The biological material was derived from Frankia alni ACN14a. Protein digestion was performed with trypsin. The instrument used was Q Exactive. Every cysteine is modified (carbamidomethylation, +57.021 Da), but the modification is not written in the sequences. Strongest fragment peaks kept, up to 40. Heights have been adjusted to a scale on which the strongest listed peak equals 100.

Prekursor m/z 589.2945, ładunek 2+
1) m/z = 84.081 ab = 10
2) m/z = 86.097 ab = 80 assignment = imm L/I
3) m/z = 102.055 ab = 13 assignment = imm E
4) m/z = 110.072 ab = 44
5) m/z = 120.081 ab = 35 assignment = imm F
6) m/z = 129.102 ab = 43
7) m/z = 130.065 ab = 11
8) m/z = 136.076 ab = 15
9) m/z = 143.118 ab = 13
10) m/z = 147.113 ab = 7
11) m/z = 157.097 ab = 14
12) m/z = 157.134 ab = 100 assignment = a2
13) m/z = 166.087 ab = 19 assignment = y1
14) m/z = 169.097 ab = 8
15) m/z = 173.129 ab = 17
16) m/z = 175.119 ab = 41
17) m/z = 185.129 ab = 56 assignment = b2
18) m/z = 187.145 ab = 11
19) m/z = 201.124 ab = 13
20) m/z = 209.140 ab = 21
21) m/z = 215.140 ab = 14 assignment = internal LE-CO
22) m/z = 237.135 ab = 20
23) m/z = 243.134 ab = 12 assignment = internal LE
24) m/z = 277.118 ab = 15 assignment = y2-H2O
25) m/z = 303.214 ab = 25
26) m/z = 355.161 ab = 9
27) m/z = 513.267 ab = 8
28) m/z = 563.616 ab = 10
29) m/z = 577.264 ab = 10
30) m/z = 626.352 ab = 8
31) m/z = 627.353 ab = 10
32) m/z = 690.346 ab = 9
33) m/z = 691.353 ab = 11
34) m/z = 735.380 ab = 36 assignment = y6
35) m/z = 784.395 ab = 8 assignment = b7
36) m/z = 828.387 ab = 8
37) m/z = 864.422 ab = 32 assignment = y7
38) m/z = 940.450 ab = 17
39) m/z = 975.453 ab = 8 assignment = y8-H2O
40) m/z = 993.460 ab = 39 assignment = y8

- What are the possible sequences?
  ALEEGQRVEF
Confidence in the match: 99%
Not ruled out: -